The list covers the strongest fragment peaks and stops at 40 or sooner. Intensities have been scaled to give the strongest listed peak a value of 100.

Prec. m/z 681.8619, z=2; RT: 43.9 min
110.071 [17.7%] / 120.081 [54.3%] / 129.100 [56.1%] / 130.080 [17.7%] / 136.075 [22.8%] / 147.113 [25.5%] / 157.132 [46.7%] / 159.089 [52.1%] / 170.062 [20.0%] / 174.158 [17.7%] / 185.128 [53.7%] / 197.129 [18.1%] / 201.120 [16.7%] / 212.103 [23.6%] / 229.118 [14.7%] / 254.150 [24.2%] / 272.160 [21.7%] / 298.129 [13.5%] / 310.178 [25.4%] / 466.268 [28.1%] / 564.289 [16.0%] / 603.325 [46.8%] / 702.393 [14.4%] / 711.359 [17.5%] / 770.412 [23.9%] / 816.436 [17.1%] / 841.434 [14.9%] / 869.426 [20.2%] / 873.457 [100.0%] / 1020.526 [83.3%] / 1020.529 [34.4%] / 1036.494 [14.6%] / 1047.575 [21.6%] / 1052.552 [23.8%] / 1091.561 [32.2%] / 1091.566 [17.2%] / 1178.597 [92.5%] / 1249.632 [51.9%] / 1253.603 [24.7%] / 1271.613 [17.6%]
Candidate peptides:
* IASAFGNVHGVYK, 99%
Mods: none
Formula: C63H95N17O17
Monoisotopic mass: 1361.7092 Da
Error: +0.0 ppm
Matched intensity: 60%
Backbone bonds with an ion: 11 of 12
Specificity: one end was not made by the enzyme
Fragment ions: 110.071: immonium H, 120.081: immonium F, 136.075: immonium Y, 147.113: y1, 157.132: a2, 185.128: b2, 254.150: b3-18, 272.160: b3, 310.178: y2, 466.268: y4, 603.325: y5, 702.393: y6, 816.436: y7, 873.457: y8, 1020.526: y9, 1091.561: y10, 1178.597: y11, 1249.632: y12

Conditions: Proteins were subjected to digestion with trypsin.